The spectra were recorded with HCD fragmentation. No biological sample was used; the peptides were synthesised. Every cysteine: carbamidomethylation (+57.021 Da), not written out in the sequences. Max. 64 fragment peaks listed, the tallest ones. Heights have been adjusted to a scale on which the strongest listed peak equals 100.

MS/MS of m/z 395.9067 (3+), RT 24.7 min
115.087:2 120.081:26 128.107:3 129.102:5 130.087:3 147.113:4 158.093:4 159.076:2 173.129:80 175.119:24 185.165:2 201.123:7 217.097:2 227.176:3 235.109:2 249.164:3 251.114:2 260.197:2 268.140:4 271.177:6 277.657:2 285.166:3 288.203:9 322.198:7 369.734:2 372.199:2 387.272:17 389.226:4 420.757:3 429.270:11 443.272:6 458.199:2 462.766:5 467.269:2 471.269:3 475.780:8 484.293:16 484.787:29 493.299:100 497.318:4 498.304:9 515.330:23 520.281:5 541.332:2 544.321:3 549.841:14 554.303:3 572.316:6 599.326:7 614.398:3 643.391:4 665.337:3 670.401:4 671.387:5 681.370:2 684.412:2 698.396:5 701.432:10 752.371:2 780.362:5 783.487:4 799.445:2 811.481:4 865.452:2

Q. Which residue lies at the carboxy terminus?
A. Arginine, i.e. R.

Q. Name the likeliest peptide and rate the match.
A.
* SLQRSVQVLR, probability 0.99

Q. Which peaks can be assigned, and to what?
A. y8²⁺ (493.299), a2 (173.129), y8-NH3²⁺ (484.787), y1 (175.119), y4 (515.330), y3 (387.272), y8-H2O²⁺ (484.293), y9²⁺ (549.841), y7²⁺ (429.270), y6 (701.432), y2 (288.203), y4-NH3 (498.304), b2 (201.123), b5 (572.316), y2-NH3 (271.177), b6 (671.387), a6 (643.391), y4-H2O (497.318), y1-NH3 (158.093), internal QRSV (471.269), y5 (614.398), y7-NH3²⁺ (420.757), b5-H2O (554.303), internal QR (285.166), a5 (544.321), internal QRS (372.199), b5-H2O²⁺ (277.657), b7 (799.445), y9-NH3²⁺ (541.332), b4-H2O (467.269)

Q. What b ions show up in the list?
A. b2, b5, b6 and b7.